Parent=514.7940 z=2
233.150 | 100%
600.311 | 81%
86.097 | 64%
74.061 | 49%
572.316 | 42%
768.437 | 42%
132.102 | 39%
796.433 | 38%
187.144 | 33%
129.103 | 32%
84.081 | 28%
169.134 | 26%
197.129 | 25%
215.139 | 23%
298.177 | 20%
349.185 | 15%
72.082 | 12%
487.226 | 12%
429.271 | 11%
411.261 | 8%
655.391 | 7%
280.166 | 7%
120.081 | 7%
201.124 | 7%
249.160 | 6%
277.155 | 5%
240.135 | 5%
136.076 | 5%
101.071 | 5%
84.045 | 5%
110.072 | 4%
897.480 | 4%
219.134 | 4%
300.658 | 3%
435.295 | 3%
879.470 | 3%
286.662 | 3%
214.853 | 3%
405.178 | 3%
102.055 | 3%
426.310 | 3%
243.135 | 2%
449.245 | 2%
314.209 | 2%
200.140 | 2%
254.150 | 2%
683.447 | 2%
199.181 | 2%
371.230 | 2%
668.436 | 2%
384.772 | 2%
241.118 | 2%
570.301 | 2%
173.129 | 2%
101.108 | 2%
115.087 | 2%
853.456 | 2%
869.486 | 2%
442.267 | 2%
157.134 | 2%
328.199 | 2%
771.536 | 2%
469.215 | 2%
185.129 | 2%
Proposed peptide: REGGSIPVTL (0.98)
Elemental formula: C44H77N13O15; Mass error: +7.0 ppm; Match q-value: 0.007; Protein's organism: Homo sapiens; Observed mass: 1027.573 Da; Order not shown by the fragments: R1-S5
Identified fragments: 132.102 y(1), 233.150 y(2), 429.271 y(4), 487.226 b(5), 600.311 b(6), 300.658 b(6)++, 349.185 b(7)++, 796.433 b(8), 897.480 b(9), 449.245 b(9)++, 215.139 y(2)-H2O, 314.209 y(3)-H2O, 411.261 y(4)-H2O, 469.215 b(5)-H2O, 879.470 b(9)-H2O, 572.316 a(6), 768.437 a(8), 869.486 a(9), 169.134 int. PV-CO, 173.129 int. SI-CO, 197.129 int. PV, 201.124 int. SI, 280.166 int. SIP-H2O, 298.177 int. SIP, 72.082 imm(V), 74.061 imm(T), 84.045 imm(E-H2O), 86.097 imm(L/I), 102.055 imm(E)

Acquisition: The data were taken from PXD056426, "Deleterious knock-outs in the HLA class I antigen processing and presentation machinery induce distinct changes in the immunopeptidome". Sample origin: Homo sapiens. The sample: strain: HAP1; material: cultured cells; extract: HLA class I immunopeptides (W6/32 immunoprecipitation). The peptides were analyzed without enzymatic digestion. Instrument and fragmentation method: Q Exactive HF, HCD.